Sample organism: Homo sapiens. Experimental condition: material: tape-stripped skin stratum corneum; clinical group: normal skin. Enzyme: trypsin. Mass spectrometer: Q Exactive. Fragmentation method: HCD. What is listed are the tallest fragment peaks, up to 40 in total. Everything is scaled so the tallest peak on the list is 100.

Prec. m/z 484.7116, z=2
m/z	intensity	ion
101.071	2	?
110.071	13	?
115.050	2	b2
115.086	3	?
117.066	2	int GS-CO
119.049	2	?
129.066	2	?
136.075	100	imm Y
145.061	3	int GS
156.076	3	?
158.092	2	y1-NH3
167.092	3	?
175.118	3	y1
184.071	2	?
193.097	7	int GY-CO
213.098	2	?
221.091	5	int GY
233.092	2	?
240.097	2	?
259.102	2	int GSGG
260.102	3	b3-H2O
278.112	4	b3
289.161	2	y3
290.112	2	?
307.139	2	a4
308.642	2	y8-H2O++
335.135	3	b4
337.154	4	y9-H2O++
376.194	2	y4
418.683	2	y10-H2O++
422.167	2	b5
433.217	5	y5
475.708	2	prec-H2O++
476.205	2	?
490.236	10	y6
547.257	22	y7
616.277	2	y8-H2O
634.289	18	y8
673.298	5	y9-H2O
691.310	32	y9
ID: GGYGSGGGSGGR
Confidence in the match: near certain, 99%
Molecular formula: C37H57N15O16
Intensity explained: 86%
Bonds covered: 9 of 11
Taxon: Homo sapiens
Observed mass: 967.409 Da
Termini: one end was not made by the enzyme
Order not fixed by the main ion series: none